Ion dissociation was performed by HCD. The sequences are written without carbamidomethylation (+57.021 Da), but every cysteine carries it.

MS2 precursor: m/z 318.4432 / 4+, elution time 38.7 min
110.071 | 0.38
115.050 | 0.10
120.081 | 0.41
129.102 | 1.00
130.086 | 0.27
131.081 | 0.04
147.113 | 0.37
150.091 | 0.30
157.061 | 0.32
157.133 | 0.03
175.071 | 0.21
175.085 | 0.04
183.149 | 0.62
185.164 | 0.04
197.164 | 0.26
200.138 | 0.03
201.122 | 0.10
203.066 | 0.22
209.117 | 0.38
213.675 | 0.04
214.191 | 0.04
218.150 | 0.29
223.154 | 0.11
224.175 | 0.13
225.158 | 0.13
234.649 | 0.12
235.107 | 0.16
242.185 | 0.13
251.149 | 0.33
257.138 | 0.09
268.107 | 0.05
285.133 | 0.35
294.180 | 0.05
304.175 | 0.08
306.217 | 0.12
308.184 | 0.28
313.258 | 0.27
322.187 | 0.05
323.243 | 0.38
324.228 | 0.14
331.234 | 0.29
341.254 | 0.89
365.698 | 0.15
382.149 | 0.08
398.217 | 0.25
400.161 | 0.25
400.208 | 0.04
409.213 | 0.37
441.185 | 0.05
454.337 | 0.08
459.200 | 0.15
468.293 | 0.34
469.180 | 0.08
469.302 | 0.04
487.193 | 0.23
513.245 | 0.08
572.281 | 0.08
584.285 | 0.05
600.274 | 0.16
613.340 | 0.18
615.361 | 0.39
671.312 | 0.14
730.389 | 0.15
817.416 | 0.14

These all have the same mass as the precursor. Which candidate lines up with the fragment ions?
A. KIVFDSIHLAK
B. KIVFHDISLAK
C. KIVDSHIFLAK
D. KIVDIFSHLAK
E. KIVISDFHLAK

Option E. Totals of matched b and y ions: 7 for A, 5 for B, 5 for C, 7 for D and 14 for E.

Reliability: 99%
Matched peaks:
110.07 → H immonium
120.08 → F immonium
129.10 → y1-H2O
130.09 → y1-NH3
147.11 → y1
175.07 → SD-CO internal
200.14 → y2-H2O
201.12 → y2-NH3
203.07 → SD internal
214.19 → a2
218.15 → y2
223.15 → HL-CO internal
224.18 → b2-H2O
225.16 → b2-NH3
234.65 → y4++
242.19 → b2
251.15 → HL internal
257.14 → FH-CO internal
285.13 → FH internal
308.18 → y5++
313.26 → a3
322.19 → HLA internal
323.24 → b3-H2O
324.23 → b3-NH3
331.23 → y3
341.25 → b3
365.70 → y6++
398.22 → FHL internal
400.16 → DFH internal
400.21 → y7-H2O++
409.21 → y7++
454.34 → b4
468.29 → y4
487.19 → SDFH internal
513.25 → DFHL internal
615.36 → y5
730.39 → y6
817.42 → y7